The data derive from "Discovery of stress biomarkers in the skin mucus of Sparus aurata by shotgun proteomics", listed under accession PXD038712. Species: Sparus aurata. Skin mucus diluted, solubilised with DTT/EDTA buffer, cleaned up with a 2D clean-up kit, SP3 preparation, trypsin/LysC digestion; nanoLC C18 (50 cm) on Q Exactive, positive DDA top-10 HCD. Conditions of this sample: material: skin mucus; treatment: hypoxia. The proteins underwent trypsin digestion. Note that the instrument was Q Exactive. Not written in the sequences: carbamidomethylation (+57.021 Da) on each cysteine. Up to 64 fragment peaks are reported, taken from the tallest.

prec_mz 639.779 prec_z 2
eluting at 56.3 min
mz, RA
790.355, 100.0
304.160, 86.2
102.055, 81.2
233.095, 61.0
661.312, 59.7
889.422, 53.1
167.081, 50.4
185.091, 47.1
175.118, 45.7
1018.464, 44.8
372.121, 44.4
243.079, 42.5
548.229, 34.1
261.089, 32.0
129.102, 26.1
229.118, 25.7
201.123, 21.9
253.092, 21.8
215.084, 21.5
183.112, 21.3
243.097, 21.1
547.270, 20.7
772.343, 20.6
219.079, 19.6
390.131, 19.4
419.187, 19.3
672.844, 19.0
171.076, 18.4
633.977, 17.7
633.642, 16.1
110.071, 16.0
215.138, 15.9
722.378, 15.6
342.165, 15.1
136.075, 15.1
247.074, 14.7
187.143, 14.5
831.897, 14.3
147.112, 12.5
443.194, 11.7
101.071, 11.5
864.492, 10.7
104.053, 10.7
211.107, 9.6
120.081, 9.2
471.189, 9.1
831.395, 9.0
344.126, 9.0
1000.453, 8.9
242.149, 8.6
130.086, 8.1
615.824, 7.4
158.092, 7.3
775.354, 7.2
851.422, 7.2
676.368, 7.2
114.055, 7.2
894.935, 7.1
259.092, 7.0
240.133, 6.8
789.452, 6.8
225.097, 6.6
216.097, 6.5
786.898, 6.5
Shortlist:
* EMEVELEDER (prob. 99%)
Mods: none
Formula: C51H83N13O23S
Calculated monoisotopic mass: 1277.5445 Da
Bond coverage: 8 of 9
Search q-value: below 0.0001
Organism: Sparus aurata
Neutral mass: 1277.543 Da
Peak identities:
102.055: a1
104.053: imm(M)
158.092: y1-17
175.118: y1
201.123: internal EV-28
211.107: internal EV-18
229.118: internal EV
233.095: a2
243.079: b2-18
261.089: b2
304.160: y2
372.121: b3-18
390.131: b3
419.187: y3
471.189: b4-18
548.229: y4
661.312: y5
772.343: y6-18
790.355: y6
889.422: y7
1000.453: y8-18
1018.464: y8